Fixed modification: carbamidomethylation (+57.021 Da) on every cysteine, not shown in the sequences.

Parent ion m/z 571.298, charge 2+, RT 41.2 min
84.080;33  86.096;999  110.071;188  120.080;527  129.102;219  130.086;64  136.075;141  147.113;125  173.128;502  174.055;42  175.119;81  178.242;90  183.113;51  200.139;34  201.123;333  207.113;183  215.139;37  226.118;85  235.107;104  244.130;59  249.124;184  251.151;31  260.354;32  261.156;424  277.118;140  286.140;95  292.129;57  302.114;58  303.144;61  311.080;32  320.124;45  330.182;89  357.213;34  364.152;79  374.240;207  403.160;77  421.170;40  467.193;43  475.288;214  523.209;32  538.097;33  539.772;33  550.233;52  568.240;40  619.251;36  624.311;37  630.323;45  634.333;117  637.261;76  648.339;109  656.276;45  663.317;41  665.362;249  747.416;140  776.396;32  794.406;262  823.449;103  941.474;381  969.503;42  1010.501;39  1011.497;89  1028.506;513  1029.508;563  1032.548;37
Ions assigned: 147.113 -> y1, 261.156 -> y2, 374.240 -> y3, 475.288 -> y4, 665.362 -> y5, 794.406 -> y6, 941.474 -> y7, 1028.506 -> y8, 201.123 -> b2, 129.102 -> y1-H2O, 130.086 -> y1-NH3, 244.130 -> y2-NH3, 357.213 -> y3-NH3, 648.339 -> y5-NH3, 776.396 -> y6-H2O, 1010.501 -> y8-H2O, 183.113 -> b2-H2O, 330.182 -> b3-H2O, 173.128 -> a2, 207.113 -> int(SF-CO), 215.139 -> int(TI), 235.107 -> int(SF), 249.124 -> int(FE-CO), 277.118 -> int(FE), 292.129 -> int(W(+3.99)T), 302.114 -> int(EW(+3.99)-H2O), 320.124 -> int(EW(+3.99)), 364.152 -> int(SFE), 403.160 -> int(EW(+3.99)T-H2O), 421.170 -> int(EW(+3.99)T), 467.193 -> int(FEW(+3.99)), 568.240 -> int(FEW(+3.99)T), 84.080 -> Imm-K-NH3, 86.096 -> Imm-L/I, 120.080 -> Imm-F, 1029.508 -> y8 M+1
Top candidate: ISFEW(+3.99)TINK
Reliability: fairly confident, 90%
Modified residues: oxidation to kynurenine on W5
Elemental formula: C53H80N12O16
Calculated monoisotopic mass: 1140.5815 Da
Share of listed intensity explained: 79%
Cleavages seen: 8 of 8
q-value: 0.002
Order not shown by the fragments: none

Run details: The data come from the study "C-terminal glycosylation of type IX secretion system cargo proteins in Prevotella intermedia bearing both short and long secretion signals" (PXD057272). Biological source: Prevotella intermedia ATCC 25611 = DSM 20706. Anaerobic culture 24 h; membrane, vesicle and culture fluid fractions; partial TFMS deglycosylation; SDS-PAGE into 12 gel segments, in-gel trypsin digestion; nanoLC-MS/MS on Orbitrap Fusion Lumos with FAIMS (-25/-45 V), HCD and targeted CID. The sample: strain: ATCC 25611; medium: brain-heart infusion and tryptic soy broth with hemin, vitamin K and cysteine; time: 24 h growth. The enzyme used for digestion was trypsin. These spectra were measured on Orbitrap Fusion Lumos.